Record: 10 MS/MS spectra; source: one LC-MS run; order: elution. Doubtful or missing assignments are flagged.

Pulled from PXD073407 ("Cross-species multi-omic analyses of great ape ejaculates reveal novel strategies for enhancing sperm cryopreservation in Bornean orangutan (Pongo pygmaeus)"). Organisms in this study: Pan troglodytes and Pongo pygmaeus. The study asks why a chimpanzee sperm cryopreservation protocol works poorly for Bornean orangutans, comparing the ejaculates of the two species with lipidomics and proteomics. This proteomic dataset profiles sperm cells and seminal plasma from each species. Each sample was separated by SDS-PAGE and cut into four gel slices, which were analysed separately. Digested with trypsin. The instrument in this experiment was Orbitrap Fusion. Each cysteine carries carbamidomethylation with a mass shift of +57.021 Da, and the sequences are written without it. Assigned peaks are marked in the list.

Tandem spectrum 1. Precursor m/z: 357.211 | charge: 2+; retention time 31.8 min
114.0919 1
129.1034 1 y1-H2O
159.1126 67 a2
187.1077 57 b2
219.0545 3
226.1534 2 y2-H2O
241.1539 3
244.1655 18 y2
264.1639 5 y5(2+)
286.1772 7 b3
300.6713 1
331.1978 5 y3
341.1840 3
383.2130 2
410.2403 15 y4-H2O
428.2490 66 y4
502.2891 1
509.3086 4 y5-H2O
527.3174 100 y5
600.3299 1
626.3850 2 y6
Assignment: SVVPSPK
How sure: 99%
Modified residues: none
Bond coverage: 5 of 6

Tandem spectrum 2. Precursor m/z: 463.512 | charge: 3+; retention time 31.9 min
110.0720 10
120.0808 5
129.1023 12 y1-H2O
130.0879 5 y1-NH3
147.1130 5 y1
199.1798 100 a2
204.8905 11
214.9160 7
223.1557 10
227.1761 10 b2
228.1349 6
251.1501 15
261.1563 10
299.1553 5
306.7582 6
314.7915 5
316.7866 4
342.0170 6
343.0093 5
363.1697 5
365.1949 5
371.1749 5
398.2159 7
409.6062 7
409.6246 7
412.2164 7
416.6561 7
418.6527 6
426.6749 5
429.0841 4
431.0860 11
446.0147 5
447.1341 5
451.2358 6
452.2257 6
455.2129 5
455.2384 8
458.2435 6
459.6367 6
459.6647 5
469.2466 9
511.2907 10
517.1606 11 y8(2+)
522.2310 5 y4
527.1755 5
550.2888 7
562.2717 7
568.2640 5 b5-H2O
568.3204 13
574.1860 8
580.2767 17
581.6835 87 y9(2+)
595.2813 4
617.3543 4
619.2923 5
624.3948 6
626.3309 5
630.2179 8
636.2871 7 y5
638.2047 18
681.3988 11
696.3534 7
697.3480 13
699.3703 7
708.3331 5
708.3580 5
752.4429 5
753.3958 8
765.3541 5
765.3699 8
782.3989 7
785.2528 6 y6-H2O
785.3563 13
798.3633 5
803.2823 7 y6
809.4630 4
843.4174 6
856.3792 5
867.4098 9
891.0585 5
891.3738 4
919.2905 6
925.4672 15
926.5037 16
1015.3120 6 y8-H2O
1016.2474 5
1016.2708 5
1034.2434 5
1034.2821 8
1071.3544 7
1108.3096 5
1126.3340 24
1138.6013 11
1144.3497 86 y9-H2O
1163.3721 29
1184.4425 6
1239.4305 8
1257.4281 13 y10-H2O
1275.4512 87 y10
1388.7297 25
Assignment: LIEDDENSQCK, carrying a calcium ion in place of two protons (+37.947 Da) at an undetermined site
How sure: 90%

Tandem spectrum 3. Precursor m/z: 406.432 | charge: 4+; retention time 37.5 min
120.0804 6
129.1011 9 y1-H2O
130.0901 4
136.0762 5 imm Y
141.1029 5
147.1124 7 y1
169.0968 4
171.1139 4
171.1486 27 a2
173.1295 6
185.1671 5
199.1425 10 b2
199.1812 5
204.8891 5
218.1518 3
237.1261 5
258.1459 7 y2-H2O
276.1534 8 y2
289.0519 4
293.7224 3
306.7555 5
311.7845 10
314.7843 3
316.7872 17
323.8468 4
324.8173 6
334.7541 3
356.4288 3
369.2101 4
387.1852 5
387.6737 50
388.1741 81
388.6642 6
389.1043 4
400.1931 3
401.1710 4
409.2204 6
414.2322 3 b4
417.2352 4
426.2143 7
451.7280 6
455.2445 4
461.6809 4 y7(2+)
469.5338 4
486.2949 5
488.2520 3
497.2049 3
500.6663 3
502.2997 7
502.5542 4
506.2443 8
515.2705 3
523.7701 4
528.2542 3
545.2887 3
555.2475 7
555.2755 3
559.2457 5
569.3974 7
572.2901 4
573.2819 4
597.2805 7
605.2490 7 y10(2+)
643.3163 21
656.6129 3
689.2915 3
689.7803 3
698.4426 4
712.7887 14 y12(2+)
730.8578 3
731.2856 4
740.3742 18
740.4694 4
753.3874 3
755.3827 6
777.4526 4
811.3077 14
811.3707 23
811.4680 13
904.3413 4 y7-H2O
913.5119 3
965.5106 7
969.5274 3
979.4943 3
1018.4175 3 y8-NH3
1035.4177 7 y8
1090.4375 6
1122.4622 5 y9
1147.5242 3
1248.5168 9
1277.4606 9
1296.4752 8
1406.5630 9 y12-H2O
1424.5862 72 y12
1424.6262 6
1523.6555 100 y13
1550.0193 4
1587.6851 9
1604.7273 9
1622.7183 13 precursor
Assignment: VVSQSSIYSQTEEK with a calcium ion in place of two protons (+37.947 Da) (unlocalised)
How sure: 90%

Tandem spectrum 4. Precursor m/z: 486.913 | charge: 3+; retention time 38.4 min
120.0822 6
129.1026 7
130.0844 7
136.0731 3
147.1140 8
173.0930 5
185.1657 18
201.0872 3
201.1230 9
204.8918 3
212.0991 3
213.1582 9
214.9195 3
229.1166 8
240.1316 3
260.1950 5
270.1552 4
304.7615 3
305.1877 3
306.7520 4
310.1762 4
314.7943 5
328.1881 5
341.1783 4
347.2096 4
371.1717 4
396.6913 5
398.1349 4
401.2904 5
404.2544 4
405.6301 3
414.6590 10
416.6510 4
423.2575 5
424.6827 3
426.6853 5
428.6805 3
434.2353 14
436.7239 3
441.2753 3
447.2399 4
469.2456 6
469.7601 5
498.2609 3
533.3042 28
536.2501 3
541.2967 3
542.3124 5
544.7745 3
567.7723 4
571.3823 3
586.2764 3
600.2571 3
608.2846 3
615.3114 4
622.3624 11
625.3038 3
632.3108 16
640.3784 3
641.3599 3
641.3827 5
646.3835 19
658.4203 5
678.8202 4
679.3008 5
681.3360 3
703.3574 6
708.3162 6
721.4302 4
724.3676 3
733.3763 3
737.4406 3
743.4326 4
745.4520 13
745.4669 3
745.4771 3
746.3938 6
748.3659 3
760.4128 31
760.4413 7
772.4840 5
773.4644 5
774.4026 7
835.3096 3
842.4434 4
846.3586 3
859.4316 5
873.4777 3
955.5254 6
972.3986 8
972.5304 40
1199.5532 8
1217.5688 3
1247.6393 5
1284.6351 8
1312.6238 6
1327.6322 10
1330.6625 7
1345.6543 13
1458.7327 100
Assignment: no peptide assigned

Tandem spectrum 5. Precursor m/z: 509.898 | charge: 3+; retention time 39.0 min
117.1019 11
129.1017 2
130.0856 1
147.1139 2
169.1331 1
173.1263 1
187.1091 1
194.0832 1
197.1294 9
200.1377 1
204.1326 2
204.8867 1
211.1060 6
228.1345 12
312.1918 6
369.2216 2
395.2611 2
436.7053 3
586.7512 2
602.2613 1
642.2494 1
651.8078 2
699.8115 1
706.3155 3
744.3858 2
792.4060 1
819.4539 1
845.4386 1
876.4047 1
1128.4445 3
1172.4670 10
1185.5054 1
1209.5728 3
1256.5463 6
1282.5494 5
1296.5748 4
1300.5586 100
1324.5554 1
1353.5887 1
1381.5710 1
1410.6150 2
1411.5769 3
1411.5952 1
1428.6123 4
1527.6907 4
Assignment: unknown

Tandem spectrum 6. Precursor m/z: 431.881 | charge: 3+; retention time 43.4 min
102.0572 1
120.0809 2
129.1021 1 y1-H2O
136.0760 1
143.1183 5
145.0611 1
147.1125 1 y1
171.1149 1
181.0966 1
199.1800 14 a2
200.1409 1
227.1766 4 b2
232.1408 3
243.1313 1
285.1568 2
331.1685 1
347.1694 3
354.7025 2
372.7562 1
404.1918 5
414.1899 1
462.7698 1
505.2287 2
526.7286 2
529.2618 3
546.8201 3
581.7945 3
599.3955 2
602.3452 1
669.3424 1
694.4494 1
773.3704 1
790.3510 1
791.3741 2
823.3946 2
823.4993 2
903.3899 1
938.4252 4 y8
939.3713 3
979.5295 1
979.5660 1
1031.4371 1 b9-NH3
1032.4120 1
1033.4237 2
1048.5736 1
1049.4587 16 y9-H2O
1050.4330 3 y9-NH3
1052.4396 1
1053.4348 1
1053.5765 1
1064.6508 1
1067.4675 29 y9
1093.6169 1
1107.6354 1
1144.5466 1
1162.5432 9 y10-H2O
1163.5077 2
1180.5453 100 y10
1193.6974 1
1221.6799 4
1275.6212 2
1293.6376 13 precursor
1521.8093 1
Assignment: ILEDNSIPQVK with a calcium ion in place of two protons (+37.947 Da) (unlocalised)
How sure: 30%

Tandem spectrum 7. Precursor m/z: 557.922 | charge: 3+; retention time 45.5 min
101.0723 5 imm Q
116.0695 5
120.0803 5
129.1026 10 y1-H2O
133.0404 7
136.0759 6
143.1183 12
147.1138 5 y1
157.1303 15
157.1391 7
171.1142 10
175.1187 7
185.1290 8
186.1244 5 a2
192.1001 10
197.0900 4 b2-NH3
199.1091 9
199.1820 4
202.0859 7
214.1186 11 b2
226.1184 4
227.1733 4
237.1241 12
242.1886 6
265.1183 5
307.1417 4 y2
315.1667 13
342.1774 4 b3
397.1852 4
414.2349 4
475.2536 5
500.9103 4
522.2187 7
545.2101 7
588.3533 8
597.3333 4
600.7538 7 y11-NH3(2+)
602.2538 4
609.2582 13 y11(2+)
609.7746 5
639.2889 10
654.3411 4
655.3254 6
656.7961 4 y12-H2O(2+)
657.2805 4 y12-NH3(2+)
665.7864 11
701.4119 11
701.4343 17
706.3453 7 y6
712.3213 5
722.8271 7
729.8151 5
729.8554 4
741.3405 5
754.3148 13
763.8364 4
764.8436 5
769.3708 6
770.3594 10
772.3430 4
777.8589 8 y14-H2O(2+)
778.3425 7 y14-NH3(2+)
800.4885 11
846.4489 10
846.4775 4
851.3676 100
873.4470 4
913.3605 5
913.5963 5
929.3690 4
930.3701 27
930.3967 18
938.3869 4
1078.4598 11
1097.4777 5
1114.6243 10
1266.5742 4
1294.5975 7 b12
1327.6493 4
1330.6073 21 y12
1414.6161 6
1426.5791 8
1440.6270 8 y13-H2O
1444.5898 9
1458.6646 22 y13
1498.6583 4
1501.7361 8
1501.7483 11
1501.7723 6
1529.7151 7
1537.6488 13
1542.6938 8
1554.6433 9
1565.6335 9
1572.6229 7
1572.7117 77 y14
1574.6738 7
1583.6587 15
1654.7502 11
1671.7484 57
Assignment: VNQIGSVTESLQACK + a calcium ion in place of two protons (+37.947 Da) (site open)
How sure: 75%
Other contenders: VNQIGSVTESIQACK with a calcium ion in place of two protons (+37.947 Da) (unlocalised) [15%]
These differ only by I and L, which have the same mass.

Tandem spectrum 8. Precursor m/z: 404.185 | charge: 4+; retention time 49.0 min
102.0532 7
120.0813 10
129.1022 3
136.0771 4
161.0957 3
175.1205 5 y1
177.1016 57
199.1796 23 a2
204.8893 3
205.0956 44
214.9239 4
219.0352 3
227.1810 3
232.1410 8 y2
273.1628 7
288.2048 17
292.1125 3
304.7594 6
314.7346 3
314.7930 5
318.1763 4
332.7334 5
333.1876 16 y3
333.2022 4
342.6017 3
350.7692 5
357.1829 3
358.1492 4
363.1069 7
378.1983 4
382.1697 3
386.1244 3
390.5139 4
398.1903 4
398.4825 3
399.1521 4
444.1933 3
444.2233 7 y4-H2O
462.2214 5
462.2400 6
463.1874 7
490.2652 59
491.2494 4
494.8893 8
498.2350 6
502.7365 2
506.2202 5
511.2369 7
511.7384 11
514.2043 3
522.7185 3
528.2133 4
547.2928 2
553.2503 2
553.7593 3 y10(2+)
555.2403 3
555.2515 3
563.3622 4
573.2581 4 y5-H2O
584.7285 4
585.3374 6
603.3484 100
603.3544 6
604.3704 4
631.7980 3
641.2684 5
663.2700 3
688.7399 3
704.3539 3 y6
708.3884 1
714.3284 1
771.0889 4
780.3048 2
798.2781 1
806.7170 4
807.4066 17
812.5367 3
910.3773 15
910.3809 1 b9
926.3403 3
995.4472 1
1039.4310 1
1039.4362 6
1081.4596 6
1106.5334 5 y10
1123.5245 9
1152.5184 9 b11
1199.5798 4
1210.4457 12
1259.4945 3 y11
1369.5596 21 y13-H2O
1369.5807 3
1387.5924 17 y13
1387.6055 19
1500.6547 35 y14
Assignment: ILGADTSVDLEETGR plus a calcium ion in place of two protons (+37.947 Da), site not determined
How sure: 90%

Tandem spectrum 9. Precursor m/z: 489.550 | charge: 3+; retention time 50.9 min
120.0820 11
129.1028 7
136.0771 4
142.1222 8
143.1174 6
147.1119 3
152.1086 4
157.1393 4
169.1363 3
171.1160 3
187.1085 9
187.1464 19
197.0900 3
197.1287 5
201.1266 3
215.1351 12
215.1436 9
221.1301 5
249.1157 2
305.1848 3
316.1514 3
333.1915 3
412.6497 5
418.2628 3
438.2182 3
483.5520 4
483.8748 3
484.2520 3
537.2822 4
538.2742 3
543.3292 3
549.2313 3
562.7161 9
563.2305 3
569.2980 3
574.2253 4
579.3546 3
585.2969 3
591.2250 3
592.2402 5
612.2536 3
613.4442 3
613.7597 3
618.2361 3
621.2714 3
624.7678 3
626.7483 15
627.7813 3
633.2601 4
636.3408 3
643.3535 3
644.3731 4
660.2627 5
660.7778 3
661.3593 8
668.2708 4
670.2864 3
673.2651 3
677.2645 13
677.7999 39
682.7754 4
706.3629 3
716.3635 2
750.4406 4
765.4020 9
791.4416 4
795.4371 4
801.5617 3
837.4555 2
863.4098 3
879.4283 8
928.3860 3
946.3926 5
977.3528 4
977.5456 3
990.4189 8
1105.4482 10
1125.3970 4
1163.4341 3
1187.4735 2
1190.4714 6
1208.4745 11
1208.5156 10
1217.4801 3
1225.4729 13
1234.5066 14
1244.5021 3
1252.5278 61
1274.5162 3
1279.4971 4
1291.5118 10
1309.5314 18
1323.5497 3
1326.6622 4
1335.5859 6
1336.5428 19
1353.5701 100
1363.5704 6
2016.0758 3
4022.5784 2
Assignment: none found

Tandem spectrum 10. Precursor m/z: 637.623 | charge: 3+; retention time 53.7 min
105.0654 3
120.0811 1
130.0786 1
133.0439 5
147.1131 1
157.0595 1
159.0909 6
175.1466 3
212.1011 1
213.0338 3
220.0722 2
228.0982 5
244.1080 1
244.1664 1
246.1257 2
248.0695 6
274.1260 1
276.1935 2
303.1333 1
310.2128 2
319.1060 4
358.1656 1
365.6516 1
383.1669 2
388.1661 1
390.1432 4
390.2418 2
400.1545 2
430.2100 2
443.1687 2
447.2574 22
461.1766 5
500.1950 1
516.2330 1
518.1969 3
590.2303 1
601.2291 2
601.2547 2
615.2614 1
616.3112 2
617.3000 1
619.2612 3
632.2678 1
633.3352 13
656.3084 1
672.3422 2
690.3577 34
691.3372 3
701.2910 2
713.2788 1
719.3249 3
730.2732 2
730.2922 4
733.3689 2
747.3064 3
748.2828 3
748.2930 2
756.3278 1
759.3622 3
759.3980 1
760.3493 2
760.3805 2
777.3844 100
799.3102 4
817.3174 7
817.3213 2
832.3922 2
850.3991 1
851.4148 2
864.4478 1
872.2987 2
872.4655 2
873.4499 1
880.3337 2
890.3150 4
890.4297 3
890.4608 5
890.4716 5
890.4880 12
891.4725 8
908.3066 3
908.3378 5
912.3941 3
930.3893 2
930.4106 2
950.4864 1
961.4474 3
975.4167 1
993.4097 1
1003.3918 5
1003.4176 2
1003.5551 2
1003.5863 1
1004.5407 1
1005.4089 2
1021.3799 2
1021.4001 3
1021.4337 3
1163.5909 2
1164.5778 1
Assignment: unassigned